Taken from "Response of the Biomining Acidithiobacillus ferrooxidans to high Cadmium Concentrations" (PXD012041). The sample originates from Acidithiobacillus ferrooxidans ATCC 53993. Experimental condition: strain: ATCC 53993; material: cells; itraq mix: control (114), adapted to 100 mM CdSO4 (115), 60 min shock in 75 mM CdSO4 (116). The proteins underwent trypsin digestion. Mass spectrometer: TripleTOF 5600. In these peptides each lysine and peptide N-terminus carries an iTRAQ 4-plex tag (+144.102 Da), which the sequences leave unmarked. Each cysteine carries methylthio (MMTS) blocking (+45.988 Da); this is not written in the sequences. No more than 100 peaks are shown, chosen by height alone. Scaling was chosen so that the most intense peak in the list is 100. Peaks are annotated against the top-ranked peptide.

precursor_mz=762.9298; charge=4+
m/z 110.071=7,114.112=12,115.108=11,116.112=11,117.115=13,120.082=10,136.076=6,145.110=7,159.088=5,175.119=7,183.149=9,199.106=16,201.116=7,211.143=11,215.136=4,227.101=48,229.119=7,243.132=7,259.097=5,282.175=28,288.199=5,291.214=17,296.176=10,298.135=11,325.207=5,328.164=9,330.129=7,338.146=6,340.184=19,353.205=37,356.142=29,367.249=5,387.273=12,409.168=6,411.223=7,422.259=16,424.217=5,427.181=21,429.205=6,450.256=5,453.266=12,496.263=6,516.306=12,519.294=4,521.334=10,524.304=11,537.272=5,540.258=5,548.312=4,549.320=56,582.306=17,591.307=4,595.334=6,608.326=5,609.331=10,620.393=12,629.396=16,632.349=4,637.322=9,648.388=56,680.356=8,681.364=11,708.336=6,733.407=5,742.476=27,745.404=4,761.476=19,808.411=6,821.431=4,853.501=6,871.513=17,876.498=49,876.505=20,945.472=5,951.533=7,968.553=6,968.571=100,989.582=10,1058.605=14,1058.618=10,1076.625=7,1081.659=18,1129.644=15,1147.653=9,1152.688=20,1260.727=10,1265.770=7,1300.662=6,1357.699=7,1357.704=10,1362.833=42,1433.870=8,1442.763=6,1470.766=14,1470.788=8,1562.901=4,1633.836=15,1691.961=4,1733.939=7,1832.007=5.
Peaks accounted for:
175.12	y1
288.20	y2
387.27	y3
516.31	y4
629.40	y5
742.48	y6
871.51	y7
968.57	y8
1081.66	y9
1152.69	y10
1265.77	y11
1362.83	y12
1433.87	y13
1562.90	y14
1691.96	y15
951.53	y17 2+
353.21	b2
450.26	b3
549.32	b4
648.39	b5
876.51	b7
989.58	b8
1076.63	b9
1147.65	b10
1260.73	b11
853.50	y7-H2O
1058.61	b9-H2O
1129.64	b10-H2O
325.21	a2
422.26	a3
620.39	a5
183.15	int(IP-CO)
199.11	int(PE-CO)
211.14	int(IP)
215.14	int(EI-CO)
227.10	int(PE)
229.12	int(LD)
243.13	int(EI)
298.14	int(EAP)
330.13	int(EEA)
340.18	int(IPE)
356.14	int(PEE)
411.22	int(AIPE)
427.18	int(PEEA)
453.27	int(LPEI)
524.30	int(PVVLD)
582.31	int(PEILE)
110.07	immonium H
114.11	reporter ion
115.11	reporter ion
116.11	reporter ion
117.12	reporter ion
Likeliest peptide: HAPVVLDLSAIPEEAPLALPEILEVLR
Conf.: 0.99
Competing matches: -
PTMs: only the fixed ones | Molecular formula: C138[13C]3H234N33[15N]O40 | Monoisotopic mass: 3047.7393 Da | Mass error: -16.1 ppm | Bonds covered: 24 of 26 | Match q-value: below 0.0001 | Residues whose order the peaks leave open: H1-A2, L6-D7